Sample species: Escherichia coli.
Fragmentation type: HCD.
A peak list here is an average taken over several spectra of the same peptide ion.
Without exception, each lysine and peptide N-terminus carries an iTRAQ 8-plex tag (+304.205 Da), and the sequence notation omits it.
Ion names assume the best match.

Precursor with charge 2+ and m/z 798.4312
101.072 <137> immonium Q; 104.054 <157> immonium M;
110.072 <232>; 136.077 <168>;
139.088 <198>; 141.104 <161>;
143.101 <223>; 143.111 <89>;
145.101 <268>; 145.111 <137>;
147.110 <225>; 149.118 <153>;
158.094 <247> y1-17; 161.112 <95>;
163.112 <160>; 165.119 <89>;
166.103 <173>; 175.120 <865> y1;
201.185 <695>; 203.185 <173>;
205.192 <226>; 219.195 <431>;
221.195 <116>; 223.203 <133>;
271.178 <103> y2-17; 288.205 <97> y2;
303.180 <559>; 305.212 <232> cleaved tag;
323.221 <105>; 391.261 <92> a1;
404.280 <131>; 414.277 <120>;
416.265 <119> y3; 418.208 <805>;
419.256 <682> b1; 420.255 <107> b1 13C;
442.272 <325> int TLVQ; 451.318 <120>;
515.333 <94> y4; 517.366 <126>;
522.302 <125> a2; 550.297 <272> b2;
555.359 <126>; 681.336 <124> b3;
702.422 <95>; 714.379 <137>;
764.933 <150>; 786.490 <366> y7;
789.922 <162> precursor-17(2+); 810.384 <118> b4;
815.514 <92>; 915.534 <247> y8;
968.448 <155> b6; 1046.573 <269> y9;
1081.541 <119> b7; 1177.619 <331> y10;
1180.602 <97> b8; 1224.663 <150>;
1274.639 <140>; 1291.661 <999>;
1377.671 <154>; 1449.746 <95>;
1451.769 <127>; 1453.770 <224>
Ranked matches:
#1 NMMEGTLVQIR 99%
Chemical formula: C60[13C]7H118N19[15N]O20S2 | Calculated monoisotopic mass: 1594.8478 Da | Explained intensity: 40% | Bond coverage: 9 of 10 | Residues whose order the peaks leave open: G5-T6